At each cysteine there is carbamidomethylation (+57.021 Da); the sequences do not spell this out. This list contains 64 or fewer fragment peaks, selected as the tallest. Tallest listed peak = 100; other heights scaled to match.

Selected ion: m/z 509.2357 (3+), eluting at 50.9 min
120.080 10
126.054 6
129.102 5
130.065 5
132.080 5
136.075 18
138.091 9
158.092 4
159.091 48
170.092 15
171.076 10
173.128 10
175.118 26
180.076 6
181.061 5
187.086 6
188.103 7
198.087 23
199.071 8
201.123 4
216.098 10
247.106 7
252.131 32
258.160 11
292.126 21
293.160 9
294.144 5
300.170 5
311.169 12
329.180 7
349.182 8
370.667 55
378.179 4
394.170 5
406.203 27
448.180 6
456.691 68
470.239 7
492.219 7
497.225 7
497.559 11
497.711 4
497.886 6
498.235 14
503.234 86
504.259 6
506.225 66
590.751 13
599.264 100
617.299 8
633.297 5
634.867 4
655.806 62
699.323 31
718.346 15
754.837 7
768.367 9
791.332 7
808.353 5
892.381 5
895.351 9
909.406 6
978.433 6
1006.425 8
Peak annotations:
  158.092 y(1)-NH3+
  159.091 immonium W
  173.128 internal SI-CO
  175.118 y(1)+
  188.103 a(2)+
  198.087 b(2)-H2O+
  199.071 b(2)-NH3+
  201.123 internal SI
  216.098 b(2)+
  252.131 y(5)++
  300.170 internal IW
  311.169 b(3)-H2O+
  329.180 b(3)+
  349.182 y(3)+
  406.203 y(4)+
  448.180 y(9)-NH3++
  456.691 y(9)++
  497.711 y(10)-NH3++
  498.235 b(4)-NH3+
  503.234 prec-H2O+++
  506.225 y(10)++
  590.751 y(11)-NH3++
  599.264 y(11)++
  617.299 y(6)+
  655.806 y(12)++
  699.323 y(13)++
  718.346 y(7)+
  791.332 b(7)-NH3+
  808.353 b(7)+
  892.381 b(8)-NH3+
  895.351 y(9)-NH3+
  909.406 b(8)+
  1006.425 b(9)-NH3+
Proposed sequence: QSIWVGDTNPGSSR + a sodium ion in place of a proton (+21.982 Da) (site open) (very likely)
Source protein: Copper resistance protein CopC/CopD (NVIE_014310, A0A060HR63)
Protein positions: 630-643
Species: Nitrososphaera viennensis

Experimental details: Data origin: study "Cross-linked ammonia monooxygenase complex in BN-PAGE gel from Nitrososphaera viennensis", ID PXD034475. The sample was taken from Nitrososphaera viennensis EN76. Conditions of this sample: strain: EN76; material: membrane protein complex (ammonia monooxygenase band); treatment: DSSO cross-linking; medium: freshwater medium with ammonium chloride and pyruvate, continuous culture; extract: DDM membrane extract, BN-PAGE band 7. enzyme=trypsin. Precursors were fragmented using HCD; instrument: Q Exactive HF.